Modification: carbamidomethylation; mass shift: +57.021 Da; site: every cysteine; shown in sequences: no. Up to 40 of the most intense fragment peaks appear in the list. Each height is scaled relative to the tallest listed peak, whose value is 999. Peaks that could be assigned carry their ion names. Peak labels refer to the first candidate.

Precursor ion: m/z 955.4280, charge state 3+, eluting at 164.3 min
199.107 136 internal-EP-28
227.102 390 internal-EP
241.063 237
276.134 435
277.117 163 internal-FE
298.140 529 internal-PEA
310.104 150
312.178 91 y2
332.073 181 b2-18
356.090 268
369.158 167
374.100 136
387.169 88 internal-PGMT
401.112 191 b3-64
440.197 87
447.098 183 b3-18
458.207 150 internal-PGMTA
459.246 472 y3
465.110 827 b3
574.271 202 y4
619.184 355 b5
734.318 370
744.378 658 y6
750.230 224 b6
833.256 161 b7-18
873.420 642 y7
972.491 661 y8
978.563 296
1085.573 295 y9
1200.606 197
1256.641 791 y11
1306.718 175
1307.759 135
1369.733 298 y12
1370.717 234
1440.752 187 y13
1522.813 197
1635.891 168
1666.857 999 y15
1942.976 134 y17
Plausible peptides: {"[Acetyl]-M[Oxidation]CDPGMTAFEPEALGNLVEGLDFHR": "high"}
Mods: acetylation on the N-terminus and oxidation on M1
Error: +0.2 ppm
Intensity explained: 73%
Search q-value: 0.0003
From protein: Calcium/calmodulin-dependent protein kinase type II subunit alpha (Camk2a, P11798)
Protein's organism: Mus musculus
Measured neutral mass: 2863.262 Da
Residues whose order the peaks leave open: M1-D3, P4-G5, T7-A8, F9-E10, P11-E12, G15-N16, G20-L21, H24-R25

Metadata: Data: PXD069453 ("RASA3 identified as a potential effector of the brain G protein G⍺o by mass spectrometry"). The sample was prepared from Mus musculus. Experimental condition: material: whole brain lysate immunoprecipitate; treatment: control IgG IP; extract: gel plug in-gel tryptic digest. Peptides were produced with trypsin as the protease. The fragmentation method was HCD, and the measurements were made on Q Exactive Plus.